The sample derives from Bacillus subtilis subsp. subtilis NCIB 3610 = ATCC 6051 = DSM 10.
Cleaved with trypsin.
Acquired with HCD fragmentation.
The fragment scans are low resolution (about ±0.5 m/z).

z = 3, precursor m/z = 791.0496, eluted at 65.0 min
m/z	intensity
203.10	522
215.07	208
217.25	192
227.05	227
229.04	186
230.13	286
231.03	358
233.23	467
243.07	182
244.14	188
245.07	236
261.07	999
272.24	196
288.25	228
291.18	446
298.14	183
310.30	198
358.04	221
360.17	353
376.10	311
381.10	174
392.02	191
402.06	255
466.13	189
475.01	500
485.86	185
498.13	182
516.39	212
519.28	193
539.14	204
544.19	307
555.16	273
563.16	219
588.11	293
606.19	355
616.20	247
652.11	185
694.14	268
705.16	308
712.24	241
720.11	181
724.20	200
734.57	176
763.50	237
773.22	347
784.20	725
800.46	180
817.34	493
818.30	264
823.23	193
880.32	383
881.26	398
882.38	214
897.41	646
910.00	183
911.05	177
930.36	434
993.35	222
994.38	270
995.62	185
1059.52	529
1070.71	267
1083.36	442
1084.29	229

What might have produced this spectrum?
MVDEMVLITQQWLNDTYSGK
Confidence in the match: firm
Also possible: none

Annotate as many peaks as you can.
y3 (291.18), y5 (555.16), y7 (784.20), y8 (897.41), y9 (1083.36), b2 (231.03), b4 (475.01), b6 (705.16), y8-17 (880.32), b5-18 (588.11), a2 (203.10), y10^2 or b5 (606.19), y9 13C (1084.29)

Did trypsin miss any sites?
No.

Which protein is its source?
Uncharacterized protein YbfG (ybfG, O31447), residues 1 to 20.

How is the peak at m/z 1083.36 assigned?
The m/z 1083.36 peak is y9, meaning the last 9 residues (WLNDTYSGK), charge 1+.